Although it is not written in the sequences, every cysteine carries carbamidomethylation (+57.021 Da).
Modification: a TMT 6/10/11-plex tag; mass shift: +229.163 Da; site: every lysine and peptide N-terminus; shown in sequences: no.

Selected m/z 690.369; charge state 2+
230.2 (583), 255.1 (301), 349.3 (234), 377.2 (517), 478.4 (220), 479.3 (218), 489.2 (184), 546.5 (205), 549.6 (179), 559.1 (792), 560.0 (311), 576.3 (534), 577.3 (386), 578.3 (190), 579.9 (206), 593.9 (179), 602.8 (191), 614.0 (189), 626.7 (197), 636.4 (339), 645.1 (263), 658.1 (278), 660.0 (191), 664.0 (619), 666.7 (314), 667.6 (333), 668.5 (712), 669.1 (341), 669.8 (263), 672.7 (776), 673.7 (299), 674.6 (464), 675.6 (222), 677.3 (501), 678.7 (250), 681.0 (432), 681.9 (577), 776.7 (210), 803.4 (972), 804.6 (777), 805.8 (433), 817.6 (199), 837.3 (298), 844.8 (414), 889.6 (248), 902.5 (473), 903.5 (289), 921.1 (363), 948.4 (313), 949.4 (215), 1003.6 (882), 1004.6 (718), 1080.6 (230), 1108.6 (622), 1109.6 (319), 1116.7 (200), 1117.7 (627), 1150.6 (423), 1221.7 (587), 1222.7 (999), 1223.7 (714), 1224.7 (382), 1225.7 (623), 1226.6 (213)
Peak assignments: a1 349.3; b1 377.2; b2 478.4; y4 489.2; y5 576.3; y7 803.4; y8 902.5; y8 M+1 903.5; y9 1003.6; y9 M+1 1004.6; a8 1080.6; b8 1108.6; b8 M+1 1109.6
First choice: FTVNLSGCPR - high
Mods: only the fixed ones; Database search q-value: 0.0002; Protein match: Mini-chromosome maintenance complex-binding protein (MCMBP, Q9BTE3); Species: Homo sapiens

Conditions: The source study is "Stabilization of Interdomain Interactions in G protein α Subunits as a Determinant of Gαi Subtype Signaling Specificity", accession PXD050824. organism=Homo sapiens. For digestion, trypsin was used. Spectra were acquired by CID fragmentation; the instrument was Orbitrap Fusion. The fragment scans are low resolution (about ±0.5 m/z).